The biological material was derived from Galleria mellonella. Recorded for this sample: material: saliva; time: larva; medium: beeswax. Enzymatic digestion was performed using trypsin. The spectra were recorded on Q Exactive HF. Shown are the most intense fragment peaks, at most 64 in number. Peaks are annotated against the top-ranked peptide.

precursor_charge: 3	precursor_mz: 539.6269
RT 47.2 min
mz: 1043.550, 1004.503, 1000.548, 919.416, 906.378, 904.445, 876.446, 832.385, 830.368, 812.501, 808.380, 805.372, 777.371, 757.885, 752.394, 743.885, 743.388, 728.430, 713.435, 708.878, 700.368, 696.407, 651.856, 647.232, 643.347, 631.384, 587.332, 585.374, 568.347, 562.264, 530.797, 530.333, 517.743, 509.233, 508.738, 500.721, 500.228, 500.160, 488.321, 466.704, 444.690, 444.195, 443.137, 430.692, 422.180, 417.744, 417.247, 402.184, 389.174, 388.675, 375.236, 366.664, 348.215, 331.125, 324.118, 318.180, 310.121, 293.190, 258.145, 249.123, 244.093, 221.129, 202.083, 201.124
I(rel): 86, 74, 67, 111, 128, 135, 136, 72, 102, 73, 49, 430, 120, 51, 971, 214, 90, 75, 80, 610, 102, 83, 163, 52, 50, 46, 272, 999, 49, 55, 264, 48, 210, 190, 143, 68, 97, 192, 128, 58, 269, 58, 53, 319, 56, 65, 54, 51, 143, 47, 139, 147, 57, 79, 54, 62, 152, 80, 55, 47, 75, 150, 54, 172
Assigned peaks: none
Peptide matches: none found